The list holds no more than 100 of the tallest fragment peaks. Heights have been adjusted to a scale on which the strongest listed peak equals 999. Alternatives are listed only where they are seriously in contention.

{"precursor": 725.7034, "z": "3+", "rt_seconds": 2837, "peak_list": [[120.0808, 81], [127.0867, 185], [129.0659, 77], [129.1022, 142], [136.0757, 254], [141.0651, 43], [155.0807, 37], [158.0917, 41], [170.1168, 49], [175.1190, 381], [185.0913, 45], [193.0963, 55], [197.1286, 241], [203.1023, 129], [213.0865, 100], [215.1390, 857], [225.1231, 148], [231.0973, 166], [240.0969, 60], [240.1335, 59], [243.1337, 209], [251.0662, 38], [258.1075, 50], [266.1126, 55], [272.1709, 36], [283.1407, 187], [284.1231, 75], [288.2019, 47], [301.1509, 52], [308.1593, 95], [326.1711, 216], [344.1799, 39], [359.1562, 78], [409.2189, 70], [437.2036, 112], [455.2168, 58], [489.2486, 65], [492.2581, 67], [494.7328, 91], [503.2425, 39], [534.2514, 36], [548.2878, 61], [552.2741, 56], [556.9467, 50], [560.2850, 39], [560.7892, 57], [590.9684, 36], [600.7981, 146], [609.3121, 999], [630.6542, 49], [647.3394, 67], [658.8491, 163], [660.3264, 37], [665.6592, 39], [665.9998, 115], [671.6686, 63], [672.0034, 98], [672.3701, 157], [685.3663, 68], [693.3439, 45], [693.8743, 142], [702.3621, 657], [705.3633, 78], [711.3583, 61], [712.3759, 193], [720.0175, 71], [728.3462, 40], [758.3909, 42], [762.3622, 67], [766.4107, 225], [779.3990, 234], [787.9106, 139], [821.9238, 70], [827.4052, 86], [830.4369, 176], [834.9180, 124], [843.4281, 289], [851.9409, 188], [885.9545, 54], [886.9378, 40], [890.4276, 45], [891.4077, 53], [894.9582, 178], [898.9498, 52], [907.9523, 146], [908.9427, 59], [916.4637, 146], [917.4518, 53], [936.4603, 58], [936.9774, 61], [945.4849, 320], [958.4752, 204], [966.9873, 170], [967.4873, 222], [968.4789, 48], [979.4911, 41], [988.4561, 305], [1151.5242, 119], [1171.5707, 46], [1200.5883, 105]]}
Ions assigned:
- 120.0808: F immonium
- 136.0757: Y immonium
- 158.0917: y1-NH3
- 175.1190: y1
- 197.1286: VP internal
- 203.1023: TE-CO internal
- 213.0865: TE-H2O internal
- 215.1390: a2
- 225.1231: b2-H2O
- 231.0973: TE internal
- 240.0969: EQ-H2O internal
- 243.1337: b2
- 258.1075: EQ internal
- 288.2019: y2
- 326.1711: b3-H2O
- 344.1799: b3
- 359.1562: TEQ internal
- 455.2168: b4-H2O
- 492.2581: y7++
- 548.2878: y4-NH3
- 552.2741: y8-NH3++
- 560.7892: y8++
- 600.7981: y9-NH3++
- 609.3121: y9++
- 658.8491: y10++
- 702.3621: y11++
- 712.3759: y5
- 779.3990: y12-NH3++
- 787.9106: y12++
- 827.4052: y6
- 843.4281: y13-NH3++
- 851.9409: y13++
- 907.9523: y14-NH3++
- 916.4637: y14++
- 958.4752: b8
- 966.9873: y15++
- 967.4873: y15++ 13C
- 1200.5883: y9-NH3
Best match: ELTEQK[+43.0058]SVPHRDFYNIR (90%)
Modifications: carbamylation on K6 | Chemical formula: C95H147N29O30 | Monoisotopic mass: 2174.0869 Da | Error: +0.7 ppm | Share of listed intensity explained: 59% | Backbone bonds with an ion: 13 of 16 | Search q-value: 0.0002 | Source protein: AMP deaminase (PTSG_05863, F2UD04) | Observed mass: 2174.088 Da | Residues whose order the peaks leave open: E1-L2, F13-N15

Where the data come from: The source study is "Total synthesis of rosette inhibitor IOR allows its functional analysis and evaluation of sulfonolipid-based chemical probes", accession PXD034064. Digestion protease: trypsin.